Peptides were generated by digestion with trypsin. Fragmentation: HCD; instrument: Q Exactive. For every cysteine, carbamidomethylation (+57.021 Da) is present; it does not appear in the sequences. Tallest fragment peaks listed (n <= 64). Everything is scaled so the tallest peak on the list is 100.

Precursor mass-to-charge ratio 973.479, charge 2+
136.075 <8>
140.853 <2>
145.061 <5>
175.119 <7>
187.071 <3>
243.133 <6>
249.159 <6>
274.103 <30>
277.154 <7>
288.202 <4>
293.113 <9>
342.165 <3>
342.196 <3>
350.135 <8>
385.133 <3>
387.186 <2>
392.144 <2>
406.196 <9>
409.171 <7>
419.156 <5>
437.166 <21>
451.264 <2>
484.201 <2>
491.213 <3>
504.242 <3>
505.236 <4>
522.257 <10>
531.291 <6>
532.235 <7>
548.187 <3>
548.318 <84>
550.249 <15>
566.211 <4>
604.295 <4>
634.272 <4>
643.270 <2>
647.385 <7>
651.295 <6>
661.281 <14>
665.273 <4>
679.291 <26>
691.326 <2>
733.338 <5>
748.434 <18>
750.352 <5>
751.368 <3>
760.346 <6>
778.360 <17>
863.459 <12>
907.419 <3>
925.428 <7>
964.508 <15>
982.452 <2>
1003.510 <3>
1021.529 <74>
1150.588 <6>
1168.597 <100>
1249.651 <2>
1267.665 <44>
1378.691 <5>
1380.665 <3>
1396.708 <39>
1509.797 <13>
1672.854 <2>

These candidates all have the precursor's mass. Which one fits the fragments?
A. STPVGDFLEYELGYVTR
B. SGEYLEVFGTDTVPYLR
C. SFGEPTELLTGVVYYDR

Result: B, SGEYLEVFGTDTVPYLR. The b and y ion matches total 1 for A, 22 for B and 1 for C.

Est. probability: 99%
Explained peaks: 175.119 -> y_1 | 288.202 -> y_2 | 451.264 -> y_3 | 548.318 -> y_4 | 647.385 -> y_5 | 748.434 -> y_6 | 863.459 -> y_7 | 964.508 -> y_8 | 1021.529 -> y_9 | 1168.597 -> y_10 | 1267.665 -> y_11 | 1396.708 -> y_12 | 1509.797 -> y_13 | 1672.854 -> y_14 | 145.061 -> b_2 | 274.103 -> b_3 | 437.166 -> b_4 | 550.249 -> b_5 | 679.291 -> b_6 | 778.360 -> b_7 | 925.428 -> b_8 | 982.452 -> b_9 | 531.291 -> y_4-NH3 | 1003.510 -> y_9-H2O | 1150.588 -> y_10-H2O | 1249.651 -> y_11-H2O | 1378.691 -> y_12-H2O | 419.156 -> b_4-H2O | 532.235 -> b_5-H2O | 661.281 -> b_6-H2O | 760.346 -> b_7-H2O | 907.419 -> b_8-H2O | 409.171 -> a_4 | 522.257 -> a_5 | 651.295 -> a_6 | 187.071 -> GE internal | 243.133 -> LE internal | 249.159 -> YL-CO internal | 277.154 -> YL internal | 293.113 -> EY internal | 350.135 -> GEY internal | 406.196 -> EYL internal | 136.075 -> immonium Y